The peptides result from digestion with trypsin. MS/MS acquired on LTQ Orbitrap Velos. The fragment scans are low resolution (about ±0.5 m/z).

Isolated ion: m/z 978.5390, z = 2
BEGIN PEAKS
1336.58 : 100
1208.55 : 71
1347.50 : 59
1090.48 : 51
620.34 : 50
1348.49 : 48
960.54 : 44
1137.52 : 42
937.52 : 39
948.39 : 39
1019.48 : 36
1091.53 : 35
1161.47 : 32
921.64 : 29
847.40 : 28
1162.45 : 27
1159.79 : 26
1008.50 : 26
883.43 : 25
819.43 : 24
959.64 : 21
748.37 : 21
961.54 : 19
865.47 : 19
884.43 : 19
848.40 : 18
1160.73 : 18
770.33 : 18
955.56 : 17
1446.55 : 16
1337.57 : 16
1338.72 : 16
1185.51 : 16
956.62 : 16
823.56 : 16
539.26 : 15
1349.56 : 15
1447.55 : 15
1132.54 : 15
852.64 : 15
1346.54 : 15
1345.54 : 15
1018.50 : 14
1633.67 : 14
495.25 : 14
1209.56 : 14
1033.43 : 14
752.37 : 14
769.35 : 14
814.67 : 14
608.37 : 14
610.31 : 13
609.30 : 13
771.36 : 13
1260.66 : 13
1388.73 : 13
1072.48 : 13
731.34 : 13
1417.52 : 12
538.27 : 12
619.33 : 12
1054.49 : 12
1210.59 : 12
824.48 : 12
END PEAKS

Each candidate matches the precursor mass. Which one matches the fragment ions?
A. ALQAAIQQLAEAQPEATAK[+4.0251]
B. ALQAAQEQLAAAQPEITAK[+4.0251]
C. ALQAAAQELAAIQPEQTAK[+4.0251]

ALQAAIQQLAEAQPEATAK[+4.0251], option A. How many b and y ions does each candidate match? 15 for A, 1 for B and 2 for C.

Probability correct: 99%
Fragment ions: y(6)+ at 620.34, y(7)-NH3+ at 731.34, y(7)+ at 748.37, y(8)+ at 819.43, b(9)+ at 937.52, y(9)+ at 948.39, b(10)+ at 1008.50, y(10)+ at 1019.48, y(11)+ at 1132.54, b(11)+ at 1137.52, b(12)+ at 1208.55, b(12)+ iso1 at 1209.56, y(12)+ at 1260.66, b(13)+ at 1336.58, b(13)+ iso1 at 1337.57, y(13)+ at 1388.73, b(16)+ at 1633.67